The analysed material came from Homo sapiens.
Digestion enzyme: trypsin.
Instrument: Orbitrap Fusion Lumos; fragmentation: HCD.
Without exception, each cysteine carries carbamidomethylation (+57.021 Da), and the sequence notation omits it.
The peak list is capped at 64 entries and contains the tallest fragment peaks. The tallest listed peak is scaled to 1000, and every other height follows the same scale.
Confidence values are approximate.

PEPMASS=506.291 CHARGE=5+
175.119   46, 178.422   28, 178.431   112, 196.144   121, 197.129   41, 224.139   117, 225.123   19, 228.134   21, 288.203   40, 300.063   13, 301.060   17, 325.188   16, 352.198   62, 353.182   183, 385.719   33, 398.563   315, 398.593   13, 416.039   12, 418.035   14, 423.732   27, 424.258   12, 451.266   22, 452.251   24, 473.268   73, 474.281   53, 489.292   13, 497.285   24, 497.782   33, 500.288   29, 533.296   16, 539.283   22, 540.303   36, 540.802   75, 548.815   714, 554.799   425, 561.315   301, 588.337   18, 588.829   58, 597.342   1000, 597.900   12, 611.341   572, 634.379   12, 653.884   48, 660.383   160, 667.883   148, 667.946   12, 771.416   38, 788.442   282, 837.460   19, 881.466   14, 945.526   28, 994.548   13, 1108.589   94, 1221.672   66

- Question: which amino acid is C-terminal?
  R, arginine.

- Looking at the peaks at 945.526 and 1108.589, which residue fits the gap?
  Here the gap is 163.063, a match for tyrosine (Y) with its residue mass of 163.063.

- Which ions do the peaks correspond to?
  y1: 175.12
y2: 288.20
y8²⁺: 500.29
y9²⁺: 548.82
y10²⁺: 597.34
y10³⁺: 398.56
y11²⁺: 653.88
b3: 228.13
b6: 634.38
b8²⁺: 423.73
b9: 945.53
b9²⁺: 473.27
b10: 1108.59
b10²⁺: 554.80
b11: 1221.67
b11²⁺: 611.34
b12²⁺: 667.88
y9-NH3²⁺: 540.30
y10-H2O²⁺: 588.34
y10-NH3²⁺: 588.83

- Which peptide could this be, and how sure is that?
  - GVALHRPDVYLLPPAREQLNLR, probability 0.99

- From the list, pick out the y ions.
  y1, y2, y8, y9, y10 and y11.

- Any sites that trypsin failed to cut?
  Missed cleavage count: 1; located after R16.

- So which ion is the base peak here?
  The m/z 597.342 peak is y10²⁺, meaning the last 10 residues (PPAREQLNLR), charge 2+.

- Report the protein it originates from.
  Immunoglobulin heavy constant mu (IGHM, P01871), residues 323 to 344 (shared; other genes: 1).